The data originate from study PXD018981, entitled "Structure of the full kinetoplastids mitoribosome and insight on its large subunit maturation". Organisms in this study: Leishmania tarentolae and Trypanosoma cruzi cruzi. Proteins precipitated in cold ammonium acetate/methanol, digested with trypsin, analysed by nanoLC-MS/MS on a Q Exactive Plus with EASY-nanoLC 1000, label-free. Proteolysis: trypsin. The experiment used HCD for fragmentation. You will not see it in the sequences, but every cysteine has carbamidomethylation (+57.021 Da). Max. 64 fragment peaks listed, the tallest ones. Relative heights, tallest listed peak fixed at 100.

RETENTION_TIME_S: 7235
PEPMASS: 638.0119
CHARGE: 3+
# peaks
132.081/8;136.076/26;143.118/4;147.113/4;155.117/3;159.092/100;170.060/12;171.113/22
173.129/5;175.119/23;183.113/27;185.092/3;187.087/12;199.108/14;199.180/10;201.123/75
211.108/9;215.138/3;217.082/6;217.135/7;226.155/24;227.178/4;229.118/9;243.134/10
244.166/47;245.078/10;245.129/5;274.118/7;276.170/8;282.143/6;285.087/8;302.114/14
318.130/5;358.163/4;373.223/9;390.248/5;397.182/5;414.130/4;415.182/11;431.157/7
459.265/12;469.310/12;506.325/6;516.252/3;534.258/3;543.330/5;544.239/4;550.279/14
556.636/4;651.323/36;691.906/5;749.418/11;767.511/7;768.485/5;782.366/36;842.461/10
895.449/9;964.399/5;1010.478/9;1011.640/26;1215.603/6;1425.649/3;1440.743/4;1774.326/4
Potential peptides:
1. EVWDELEPFKGLPKPK - very high
Formula: C91H138N20O25 | Monoisotopic mass: 1911.0142 Da | Error: -0.2 ppm | Organism: Leishmania tarentolae | Measured neutral mass: 1911.014 Da | Stretches of unproven order: E1-V2, E5-E7, P8-F9, K10-L12, P13-K14
Assignments: {"y1+": 147.11, "y2+": 244.17, "y4+": 469.31, "y7+": 767.51, "y9+": 1011.64, "y9++": 506.33, "y12++": 691.91, "y13++": 749.42, "y14++": 842.46, "b2+": 229.12, "y2-H2O+": 226.16, "b2-H2O+": 211.11, "b3-H2O+": 397.18, "a2+": 201.12, "int. GL-CO": 143.12, "int. GL": 171.11, "int. EL-CO": 215.14, "int. DE-CO": 217.08, "int. PF-CO": 217.14, "int. EL": 243.13, "int. DE": 245.08, "int. PF": 245.13, "int. WD-CO": 274.12, "int. FK": 276.17, "int. WD": 302.11, "int. DEL": 358.16, "int. PFK": 373.22, "int. WDE": 431.16, "int. PFKGL": 543.33, "int. WDEL": 544.24, "imm. W": 159.09}